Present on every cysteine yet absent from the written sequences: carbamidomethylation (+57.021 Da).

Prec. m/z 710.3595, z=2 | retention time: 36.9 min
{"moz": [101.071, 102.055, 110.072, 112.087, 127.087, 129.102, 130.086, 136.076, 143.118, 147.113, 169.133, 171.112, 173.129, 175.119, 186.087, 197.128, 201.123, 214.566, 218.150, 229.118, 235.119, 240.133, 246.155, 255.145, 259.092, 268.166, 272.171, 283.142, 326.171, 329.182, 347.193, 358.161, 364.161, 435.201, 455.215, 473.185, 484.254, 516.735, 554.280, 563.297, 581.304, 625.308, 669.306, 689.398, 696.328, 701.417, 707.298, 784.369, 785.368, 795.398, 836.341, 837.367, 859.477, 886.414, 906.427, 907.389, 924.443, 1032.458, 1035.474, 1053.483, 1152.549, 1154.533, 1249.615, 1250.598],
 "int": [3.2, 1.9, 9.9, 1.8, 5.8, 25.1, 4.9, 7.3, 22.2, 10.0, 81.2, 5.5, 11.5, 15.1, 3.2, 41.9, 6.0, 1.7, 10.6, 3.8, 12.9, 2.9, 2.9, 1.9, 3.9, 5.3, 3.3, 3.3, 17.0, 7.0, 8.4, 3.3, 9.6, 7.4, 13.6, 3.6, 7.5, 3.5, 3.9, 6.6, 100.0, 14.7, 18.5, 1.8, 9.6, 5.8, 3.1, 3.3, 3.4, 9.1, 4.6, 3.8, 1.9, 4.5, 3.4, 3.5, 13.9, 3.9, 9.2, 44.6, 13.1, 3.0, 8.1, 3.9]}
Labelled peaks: Imm-E 102.06, Imm-H 110.07, y1-H2O 129.10, y1-NH3 130.09, a2 143.12, y1 147.11, int. PV-CO 169.13, b2 171.11, int. PV 197.13, y2-NH3 201.12, y2 218.15, int. VE 229.12, int. PH 235.12, int. EE 259.09, b3 268.17, int. PVE 326.17, y3-H2O 329.18, y3 347.19, int. VEE 358.16, int. PHE 364.16, int. PHEA 435.20, int. PVEE 455.22, int. EEVD 473.19, y4 484.25, int. PVEEV 554.28, y5-H2O 563.30, y5 581.30, int. PVEEVD 669.31, y6 696.33, y7 795.40, y8-H2O 906.43, y8 924.44, y9-H2O 1035.47, y9 1053.48, y10 1152.55, y11 1249.62
Sequences that fit:
1. GIPVEEVDPHEAK	secure, 99%
Modifications: none
Calculated mass: 1418.7042 Da
Precursor error: +0.2 ppm
Share of listed intensity explained: 81%
Bonds covered: 11 of 12
Observed mass: 1418.704 Da

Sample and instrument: Species sampled: Dreissena polymorpha. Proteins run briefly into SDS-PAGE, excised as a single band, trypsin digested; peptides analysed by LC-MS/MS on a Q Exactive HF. Enzyme: trypsin.